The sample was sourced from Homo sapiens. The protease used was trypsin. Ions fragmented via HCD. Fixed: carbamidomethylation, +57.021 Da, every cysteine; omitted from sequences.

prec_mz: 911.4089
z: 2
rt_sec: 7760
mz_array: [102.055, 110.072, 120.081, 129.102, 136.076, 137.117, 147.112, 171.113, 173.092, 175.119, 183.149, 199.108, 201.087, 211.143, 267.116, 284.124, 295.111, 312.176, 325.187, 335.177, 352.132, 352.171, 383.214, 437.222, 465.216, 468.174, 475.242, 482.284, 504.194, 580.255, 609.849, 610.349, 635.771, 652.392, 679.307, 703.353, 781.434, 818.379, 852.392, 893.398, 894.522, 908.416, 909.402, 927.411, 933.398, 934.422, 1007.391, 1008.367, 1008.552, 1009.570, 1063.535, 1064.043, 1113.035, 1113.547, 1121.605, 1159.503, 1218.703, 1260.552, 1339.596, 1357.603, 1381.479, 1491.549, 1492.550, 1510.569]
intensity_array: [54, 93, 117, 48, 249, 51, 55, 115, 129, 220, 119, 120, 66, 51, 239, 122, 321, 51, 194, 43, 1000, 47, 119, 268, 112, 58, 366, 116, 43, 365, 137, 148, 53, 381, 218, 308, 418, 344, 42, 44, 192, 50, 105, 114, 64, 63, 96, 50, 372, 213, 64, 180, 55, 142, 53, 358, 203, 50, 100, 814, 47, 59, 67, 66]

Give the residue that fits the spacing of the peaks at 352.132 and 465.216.
A difference of 113.084 is observed; it matches leucine or isoleucine (L/I), residue mass 113.084.

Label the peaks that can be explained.
y1 at 175.119; y3 at 475.242; y5 at 703.353; y6 at 818.379; y7 at 933.398; y9 at 1159.503; y9++ at 580.255; y10 at 1260.552; y11 at 1357.603; y11++ at 679.307; b2 at 295.111; b3 at 352.132; b4 at 465.216; y11-H2O at 1339.596; a2 at 267.116; a4 at 437.222; internal GL at 171.113; internal LP-CO at 183.149; internal PT at 199.108; internal LP at 211.143; Imm-E at 102.055; Imm-H at 110.072; Imm-Y at 136.076

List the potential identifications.
YMGLPTPEDN(deam)LDHYR (very strong, 99%)

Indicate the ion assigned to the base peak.
The signal at m/z 352.132 is annotated b3: the first 3 residues (YMG), charge 1+.

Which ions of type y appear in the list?
y1, y3, y5, y6, y7, y9, y10 and y11.